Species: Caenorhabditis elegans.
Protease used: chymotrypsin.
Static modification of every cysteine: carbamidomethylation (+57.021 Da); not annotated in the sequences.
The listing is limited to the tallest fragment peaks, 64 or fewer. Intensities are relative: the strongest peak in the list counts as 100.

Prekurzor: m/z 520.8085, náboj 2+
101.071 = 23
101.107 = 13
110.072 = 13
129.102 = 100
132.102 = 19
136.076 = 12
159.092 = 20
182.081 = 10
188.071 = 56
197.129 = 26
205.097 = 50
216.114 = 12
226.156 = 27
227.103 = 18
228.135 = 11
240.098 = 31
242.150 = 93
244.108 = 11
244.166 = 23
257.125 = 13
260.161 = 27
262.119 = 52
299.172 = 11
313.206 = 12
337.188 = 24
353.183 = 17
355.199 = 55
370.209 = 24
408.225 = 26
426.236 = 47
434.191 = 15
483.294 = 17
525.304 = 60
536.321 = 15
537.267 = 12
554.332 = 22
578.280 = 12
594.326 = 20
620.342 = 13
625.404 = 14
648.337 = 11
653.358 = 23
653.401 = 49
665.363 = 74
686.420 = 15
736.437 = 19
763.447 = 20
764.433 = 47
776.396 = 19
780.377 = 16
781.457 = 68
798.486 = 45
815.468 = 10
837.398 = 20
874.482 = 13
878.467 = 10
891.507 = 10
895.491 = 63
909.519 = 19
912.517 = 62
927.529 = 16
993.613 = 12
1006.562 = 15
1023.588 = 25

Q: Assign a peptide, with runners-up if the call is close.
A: KPEKAVQQL (99%)

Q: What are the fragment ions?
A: imm Q = 101.071, a1 = 101.107, y1 = 132.102, b2 = 226.156, b4++ = 242.150, y2 = 260.161, internal AVQ = 299.172, b3-H2O = 337.188, b3 = 355.199, y3-H2O = 370.209, internal PEKA = 426.236, b4 = 483.294, internal PEKAV = 525.304, b5-H2O = 536.321, b5 = 554.332, a6 = 625.404, b6 = 653.401, y6 = 686.420, b7-H2O = 763.447, b7-NH3 = 764.433, b7 = 781.457, y7 = 815.468, b8-H2O = 891.507, y8-NH3 = 895.491, b8 = 909.519, y8 = 912.517

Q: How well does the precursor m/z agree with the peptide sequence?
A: m/z (calc) = 520.8086; error = -0.1 ppm.

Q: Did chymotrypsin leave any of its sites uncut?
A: The peptide contains none.